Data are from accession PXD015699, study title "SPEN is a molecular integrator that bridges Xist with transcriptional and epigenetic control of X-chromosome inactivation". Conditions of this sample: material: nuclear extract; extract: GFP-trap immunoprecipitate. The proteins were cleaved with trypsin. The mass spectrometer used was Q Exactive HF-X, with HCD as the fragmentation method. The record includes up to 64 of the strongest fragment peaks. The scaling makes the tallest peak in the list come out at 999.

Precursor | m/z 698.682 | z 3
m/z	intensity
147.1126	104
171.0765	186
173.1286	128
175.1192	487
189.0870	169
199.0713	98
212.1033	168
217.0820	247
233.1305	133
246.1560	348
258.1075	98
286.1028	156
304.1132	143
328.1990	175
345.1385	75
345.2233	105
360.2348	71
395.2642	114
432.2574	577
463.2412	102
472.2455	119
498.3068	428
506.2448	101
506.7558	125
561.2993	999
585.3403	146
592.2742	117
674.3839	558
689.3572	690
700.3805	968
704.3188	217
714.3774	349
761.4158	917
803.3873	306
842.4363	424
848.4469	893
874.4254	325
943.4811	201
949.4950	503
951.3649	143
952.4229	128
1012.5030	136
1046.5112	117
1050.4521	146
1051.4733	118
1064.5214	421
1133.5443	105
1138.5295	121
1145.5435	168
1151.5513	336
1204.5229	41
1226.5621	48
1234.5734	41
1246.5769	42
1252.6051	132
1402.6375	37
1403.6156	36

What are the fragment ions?
y5 at 561.2993, y7 at 761.4158, y8 at 848.4469, y4 at 432.2574, y6 at 674.3839, y9 at 949.4950, y1 at 175.1192, b5 at 498.3068, b8 at 842.4363, y10 at 1064.5214, b7 at 714.3774, y2 at 246.1560, y11 at 1151.5513, int. SE at 217.0820, b9 at 943.4811, int. TS-H2O at 171.0765, b3 at 328.1990, int. TS at 189.0870, b11 at 1145.5435, int. TSD-H2O at 286.1028, b6 at 585.3403, int. TSD at 304.1132, b10-H2O at 1012.5030, y12 at 1252.6051, b10-H2O^2 at 506.7558, b9^2 at 472.2455, y10-H2O at 1046.5112, y11-H2O at 1133.5443, y3 at 345.2233, b9-H2O^2 at 463.2412, int. EQ at 258.1075, int. SE-H2O at 199.0713, int. SEQ at 345.1385, b14-H2O at 1402.6375

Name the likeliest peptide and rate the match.
#1 KAQGLSEQTSDTSSLESVAR | secure

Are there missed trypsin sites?
Cleavage was missed after K1, for a total of 1.

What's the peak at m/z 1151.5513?
The signal at m/z 1151.5513 corresponds to y11, namely the last 11 residues (SDTSSLESVAR), charge 1+.